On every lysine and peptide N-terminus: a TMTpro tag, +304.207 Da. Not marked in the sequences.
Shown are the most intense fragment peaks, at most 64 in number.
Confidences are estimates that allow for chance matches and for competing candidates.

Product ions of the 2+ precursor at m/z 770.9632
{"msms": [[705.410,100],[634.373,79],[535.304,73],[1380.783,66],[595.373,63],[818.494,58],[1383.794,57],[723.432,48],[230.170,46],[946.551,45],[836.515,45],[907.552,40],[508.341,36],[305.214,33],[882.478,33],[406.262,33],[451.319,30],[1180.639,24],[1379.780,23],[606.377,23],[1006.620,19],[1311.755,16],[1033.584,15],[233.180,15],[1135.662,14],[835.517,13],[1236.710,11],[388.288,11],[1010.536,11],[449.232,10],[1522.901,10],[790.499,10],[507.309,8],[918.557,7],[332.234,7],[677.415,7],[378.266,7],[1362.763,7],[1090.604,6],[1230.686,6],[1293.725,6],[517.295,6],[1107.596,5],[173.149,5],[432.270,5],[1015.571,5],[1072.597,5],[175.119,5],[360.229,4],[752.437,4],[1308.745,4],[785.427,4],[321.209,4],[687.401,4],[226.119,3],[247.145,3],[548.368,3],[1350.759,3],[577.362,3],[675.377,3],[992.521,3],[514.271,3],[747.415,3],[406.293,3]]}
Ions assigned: 305.214 intact tag; 378.266 a1+; 406.262 b1+; 451.319 y1+; 507.309 a2+; 508.341 y2+; 517.295 b2-H2O+; 535.304 b2+; 577.362 y3-H2O+; 595.373 y3+; 606.377 a3+; 634.373 b3+; 677.415 a4+; 687.401 b4-H2O+; 705.410 b4+; 723.432 y4+; 790.499 a5+; 818.494 b5+; 836.515 y5+; 907.552 y6+; 918.557 a6+; 946.551 b6+; 1006.620 y7+; 1015.571 b7-H2O+; 1033.584 b7+; 1072.597 b8-H2O+; 1090.604 b8+; 1135.662 y8+
ID: TEVALQSGK [99%]
Modifications: only the fixed ones; Monoisotopic mass: 1539.9118 Da; Precursor error: +0.1 ppm; Matched intensity: 65%; Bond coverage: 8 of 8; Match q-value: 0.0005; Protein: Heme A synthase COX15 (Cox15, Q8BJ03); Protein positions: 50-58; Protein's organism: Mus musculus; Observed mass: 1539.912 Da; Peptide ends: one end was not made by the enzyme

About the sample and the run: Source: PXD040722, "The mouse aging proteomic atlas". The analysed material came from Mus musculus. Recorded for this sample: strain: C57BL/6J; genotype: wild type; mixed in run: ages 6, 15, 24 and 30 months. The proteins underwent trypsin digestion. Spectra from Orbitrap Fusion Lumos.